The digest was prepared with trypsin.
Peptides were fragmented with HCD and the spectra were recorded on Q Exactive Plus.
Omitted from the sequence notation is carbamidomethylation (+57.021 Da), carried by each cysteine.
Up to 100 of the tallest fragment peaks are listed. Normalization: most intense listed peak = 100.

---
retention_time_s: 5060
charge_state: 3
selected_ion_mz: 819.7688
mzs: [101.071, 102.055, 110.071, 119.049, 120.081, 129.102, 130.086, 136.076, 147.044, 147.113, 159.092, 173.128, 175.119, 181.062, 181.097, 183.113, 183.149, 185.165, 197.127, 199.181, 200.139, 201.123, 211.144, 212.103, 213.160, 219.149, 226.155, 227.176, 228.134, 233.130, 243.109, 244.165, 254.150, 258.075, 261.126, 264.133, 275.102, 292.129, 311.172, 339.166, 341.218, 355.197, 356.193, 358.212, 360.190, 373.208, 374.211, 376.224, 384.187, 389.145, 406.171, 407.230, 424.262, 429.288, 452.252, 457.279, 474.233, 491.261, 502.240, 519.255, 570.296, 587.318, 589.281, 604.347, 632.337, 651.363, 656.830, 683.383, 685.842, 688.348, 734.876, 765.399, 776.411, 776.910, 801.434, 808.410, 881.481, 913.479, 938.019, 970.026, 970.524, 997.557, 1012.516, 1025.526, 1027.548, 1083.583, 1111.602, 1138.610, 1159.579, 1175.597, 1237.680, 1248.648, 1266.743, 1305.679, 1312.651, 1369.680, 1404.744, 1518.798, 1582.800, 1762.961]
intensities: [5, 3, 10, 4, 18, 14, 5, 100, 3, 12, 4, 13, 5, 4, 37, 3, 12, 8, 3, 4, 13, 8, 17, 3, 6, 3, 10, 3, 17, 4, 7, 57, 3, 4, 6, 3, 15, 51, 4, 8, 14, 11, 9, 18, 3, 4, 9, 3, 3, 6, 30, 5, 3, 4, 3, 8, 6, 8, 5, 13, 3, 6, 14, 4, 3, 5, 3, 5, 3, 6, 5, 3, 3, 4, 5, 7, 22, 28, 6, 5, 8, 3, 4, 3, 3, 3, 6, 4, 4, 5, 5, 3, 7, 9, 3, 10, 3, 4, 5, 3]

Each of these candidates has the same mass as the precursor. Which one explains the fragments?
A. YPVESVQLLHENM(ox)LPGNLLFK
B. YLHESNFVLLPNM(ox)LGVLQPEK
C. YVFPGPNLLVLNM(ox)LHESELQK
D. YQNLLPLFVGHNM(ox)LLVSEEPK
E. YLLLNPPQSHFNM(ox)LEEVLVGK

YQNLLPLFVGHNM(ox)LLVSEEPK, choice D.

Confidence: firm, 99%
Fragment annotation: Imm-Y 136.076, y2 244.165, b2 292.129, b3 406.171, y16(2+) 913.479, y16-64(2+) 881.481, PLF internal 358.212, Imm-F 120.081, LP internal 211.144, NL internal 228.134, b2-17 275.102, NLL internal 341.218, y1-18 129.102, y5 589.281, b4 519.255, NL-28 internal 200.139, LP-28 internal 183.149, y1 147.113, y3-18 355.197, y2-18 226.155, y12 1369.680, Imm-H 110.071, y12-64 1305.679, M(ox)LL internal 374.211, QNL internal 356.193, LV-28 internal 185.165, a4 491.261, PLFV internal 457.279, y17(2+) iso1 970.524, y14(2+) 808.410, QN internal 243.109, LV internal 213.160, y6 688.348, M(ox)L internal 261.126, y17-64(2+) 938.019, b3-17 389.145, y10-64 1111.602, y17(2+) 970.026, y7 801.434, y1-17 130.086, y10 1175.597, y13(2+) 734.876, Imm-Q 101.071, PLFVGH internal 651.363, LL-28 internal 199.181, y20-18(2+) 1138.610, y14-64(2+) iso1 776.910, y3 373.208, a5 604.347, M(ox)L-28 internal 233.130, y13-64 1404.744, Imm-E 102.055, b5 632.337, y9-64 997.557, y11-64 1248.648, y11 1312.651, y19(2+) 1083.583, y14-64(2+) 776.411, LL internal 227.176, a2 264.133, y11(2+) 656.830